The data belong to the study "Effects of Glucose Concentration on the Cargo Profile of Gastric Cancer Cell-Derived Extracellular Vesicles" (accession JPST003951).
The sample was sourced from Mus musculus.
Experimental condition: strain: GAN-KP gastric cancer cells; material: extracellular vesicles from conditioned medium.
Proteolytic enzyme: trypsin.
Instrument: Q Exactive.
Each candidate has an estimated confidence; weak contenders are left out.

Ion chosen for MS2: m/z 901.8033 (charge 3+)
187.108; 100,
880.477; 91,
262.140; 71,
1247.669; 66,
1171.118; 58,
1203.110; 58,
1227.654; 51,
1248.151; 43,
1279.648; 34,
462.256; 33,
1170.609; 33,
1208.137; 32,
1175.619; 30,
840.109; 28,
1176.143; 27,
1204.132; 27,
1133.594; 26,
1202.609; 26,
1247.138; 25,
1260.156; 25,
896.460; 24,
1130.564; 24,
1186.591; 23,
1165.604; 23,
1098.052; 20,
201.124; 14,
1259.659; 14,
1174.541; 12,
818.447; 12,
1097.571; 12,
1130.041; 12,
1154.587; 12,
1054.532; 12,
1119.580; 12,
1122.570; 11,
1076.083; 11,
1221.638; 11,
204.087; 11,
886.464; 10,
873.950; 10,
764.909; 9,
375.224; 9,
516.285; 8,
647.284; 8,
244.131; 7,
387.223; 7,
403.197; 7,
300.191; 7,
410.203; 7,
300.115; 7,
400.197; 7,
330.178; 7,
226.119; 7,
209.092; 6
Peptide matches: {"SVISFVC(+57.02)RPEAGPTNRPM(+15.99)LISLDK": "fairly high, 90%"}
Mods: carbamidomethylation on C7 and oxidation on M18
Formula: C117H195N33O36S2
Theoretical neutral mass: 2702.3884 Da
Error: -0.1 ppm
Explained intensity: 42%
Bonds covered: 7 of 23
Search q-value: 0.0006
Fragment matches: b2 = 187.108, parent-CH4SO+++ = 880.477, y2 = 262.140, y21-CH4SO++ isotope = 1171.118, y21++ isotope = 1203.110, y4 = 462.256, y21-CH4SO++ = 1170.609, y21++ = 1202.609, b22++ = 1221.638, y14++ = 764.909, y3 = 375.224, b5-H2O = 516.285, y2-H2O = 244.131, b4 = 387.223, b3 = 300.191, AGP internal = 226.119